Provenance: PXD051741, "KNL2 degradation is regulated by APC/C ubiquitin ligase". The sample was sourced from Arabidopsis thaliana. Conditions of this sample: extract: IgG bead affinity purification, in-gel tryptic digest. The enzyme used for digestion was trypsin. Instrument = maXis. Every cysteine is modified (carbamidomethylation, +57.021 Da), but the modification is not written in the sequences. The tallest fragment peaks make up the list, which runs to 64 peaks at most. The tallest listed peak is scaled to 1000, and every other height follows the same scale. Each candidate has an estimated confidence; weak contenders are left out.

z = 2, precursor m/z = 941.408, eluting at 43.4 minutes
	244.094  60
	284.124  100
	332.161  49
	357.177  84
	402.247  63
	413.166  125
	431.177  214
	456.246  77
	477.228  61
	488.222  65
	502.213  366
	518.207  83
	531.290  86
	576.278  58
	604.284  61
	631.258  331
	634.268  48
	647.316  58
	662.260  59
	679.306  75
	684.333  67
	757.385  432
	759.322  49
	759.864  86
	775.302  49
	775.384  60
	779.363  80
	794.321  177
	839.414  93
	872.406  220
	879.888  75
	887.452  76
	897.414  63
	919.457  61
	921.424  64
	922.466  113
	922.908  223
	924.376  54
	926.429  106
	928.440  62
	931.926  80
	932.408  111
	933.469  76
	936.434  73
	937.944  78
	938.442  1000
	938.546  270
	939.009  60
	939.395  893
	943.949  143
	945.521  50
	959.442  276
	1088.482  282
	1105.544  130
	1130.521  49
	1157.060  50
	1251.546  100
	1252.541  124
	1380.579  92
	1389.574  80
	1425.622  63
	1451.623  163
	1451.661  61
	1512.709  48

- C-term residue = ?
  Arginine, symbol R.

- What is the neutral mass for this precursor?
  First m/z − 1.00728, then × 2: 1880.801 Da.

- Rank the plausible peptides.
  * [+42.0106]-ATSEAEYESDPEELNR (90%)

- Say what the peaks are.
  402.247 (y3 +LNR) | 531.290 (y4 +E) | 757.385 (y6 +PE) | 872.406 (y7 +D) | 959.442 (y8 +S) | 1088.482 (y9 +E) | 1251.546 (y10 +Y) | 1380.579 (y11 +E) | 1451.623 (y12 +A) | 431.177 (b4) | 502.213 (b5 +A) | 631.258 (b6 +E) | 794.321 (b7 +Y) | 284.124 (b3-H2O) | 413.166 (b4-H2O) | 932.408 (p-H2O++) | 357.177 (int(ELN)) | 1252.541 (y10 13C)

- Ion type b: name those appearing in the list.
  b4, b5, b6 and b7.